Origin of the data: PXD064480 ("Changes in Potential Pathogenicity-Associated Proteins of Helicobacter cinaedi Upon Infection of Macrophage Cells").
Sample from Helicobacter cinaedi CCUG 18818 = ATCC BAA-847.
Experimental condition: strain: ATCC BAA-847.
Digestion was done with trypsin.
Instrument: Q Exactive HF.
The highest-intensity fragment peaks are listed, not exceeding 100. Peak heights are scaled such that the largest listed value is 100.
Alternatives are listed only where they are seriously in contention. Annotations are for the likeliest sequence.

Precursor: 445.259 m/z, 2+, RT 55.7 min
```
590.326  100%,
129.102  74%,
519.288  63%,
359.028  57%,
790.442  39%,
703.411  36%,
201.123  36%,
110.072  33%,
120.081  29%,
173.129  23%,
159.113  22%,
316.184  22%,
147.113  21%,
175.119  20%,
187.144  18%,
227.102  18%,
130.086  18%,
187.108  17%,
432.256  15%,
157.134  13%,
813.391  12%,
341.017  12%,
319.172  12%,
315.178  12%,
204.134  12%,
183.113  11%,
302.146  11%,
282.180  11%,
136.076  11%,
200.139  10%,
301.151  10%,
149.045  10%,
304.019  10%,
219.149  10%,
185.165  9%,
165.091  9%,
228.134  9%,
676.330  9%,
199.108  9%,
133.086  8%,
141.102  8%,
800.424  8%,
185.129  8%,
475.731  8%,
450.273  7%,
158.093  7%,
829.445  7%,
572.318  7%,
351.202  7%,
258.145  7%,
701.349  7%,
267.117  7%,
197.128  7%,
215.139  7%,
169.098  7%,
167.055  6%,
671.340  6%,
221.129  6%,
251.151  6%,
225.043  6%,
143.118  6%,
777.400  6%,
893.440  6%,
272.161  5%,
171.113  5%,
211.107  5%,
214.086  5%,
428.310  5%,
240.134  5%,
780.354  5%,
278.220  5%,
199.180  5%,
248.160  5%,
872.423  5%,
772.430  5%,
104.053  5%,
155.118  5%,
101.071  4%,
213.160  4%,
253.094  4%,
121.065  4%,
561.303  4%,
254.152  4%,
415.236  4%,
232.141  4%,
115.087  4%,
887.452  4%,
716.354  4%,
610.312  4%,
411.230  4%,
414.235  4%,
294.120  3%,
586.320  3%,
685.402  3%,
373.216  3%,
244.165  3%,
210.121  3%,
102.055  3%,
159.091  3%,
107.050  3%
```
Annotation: 590.326 [y6+], 519.288 [y5+], 790.442 [y8+], 703.411 [y7+], 159.113 [a2+], 175.119 [y1+], 187.108 [b2+], 432.256 [y4+], 319.172 [y3+], 302.146 [y3-NH3+], 282.180 [b3-H2O+], 158.093 [y1-NH3+], 572.318 [y6-H2O+], 258.145 [ISG internal], 169.098 [b2-H2O+], 272.161 [SIA internal], 240.134 [ISG-H2O internal], 772.430 [y8-H2O+], 254.152 [SIA-H2O internal], 232.141 [y2+], 685.402 [y7-H2O+]
Assignment: VSIASISGR
Est. probability: 0.99
Competing matches: -
Mods: none; Calculated monoisotopic mass: 888.5029 Da; Bond coverage: 8 of 8; Measured neutral mass: 888.503 Da